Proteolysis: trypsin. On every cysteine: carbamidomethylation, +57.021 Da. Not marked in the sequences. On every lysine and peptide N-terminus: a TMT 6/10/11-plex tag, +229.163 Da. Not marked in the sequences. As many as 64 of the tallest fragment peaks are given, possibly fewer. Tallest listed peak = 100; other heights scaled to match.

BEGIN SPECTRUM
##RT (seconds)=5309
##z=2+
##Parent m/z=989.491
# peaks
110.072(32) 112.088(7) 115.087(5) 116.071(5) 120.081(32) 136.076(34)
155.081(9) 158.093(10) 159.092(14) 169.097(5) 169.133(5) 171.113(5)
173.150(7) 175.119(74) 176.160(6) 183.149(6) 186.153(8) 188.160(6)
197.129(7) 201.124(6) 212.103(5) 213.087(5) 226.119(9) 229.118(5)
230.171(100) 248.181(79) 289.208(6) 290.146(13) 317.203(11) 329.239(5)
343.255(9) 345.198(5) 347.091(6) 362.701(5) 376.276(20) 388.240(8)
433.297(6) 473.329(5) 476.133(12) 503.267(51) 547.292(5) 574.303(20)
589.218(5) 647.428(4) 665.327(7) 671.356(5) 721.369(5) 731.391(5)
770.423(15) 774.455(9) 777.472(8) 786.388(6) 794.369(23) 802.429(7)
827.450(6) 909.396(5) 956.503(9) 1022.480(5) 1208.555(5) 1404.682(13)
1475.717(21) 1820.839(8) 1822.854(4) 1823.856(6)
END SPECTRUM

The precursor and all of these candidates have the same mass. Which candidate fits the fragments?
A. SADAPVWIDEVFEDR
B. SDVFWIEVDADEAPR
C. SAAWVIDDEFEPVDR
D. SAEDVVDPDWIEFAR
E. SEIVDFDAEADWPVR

Option A: SADAPVWIDEVFEDR. Matched b and y ion counts: 16 for A, 2 for B, 4 for C, 4 for D and 2 for E.

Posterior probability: 0.99
Ion assignments:
  175.12 y1
  290.15 y2
  665.33 y5
  794.37 y6
  909.40 y7
  1022.48 y8
  1208.56 y9
  1404.68 y11
  1475.72 y12
  317.20 b1
  388.24 b2
  503.27 b3
  574.30 b4
  671.36 b5
  770.42 b6
  956.50 b7
  158.09 y1-NH3
  289.21 a1
  169.10 internal-AP
  169.13 internal-PV-CO
  197.13 internal-PV
  201.12 internal-ID-CO
  229.12 internal-ID
  112.09 imm(R-NH3)
  120.08 imm(F)
  159.09 imm(W)
  230.17 whole tag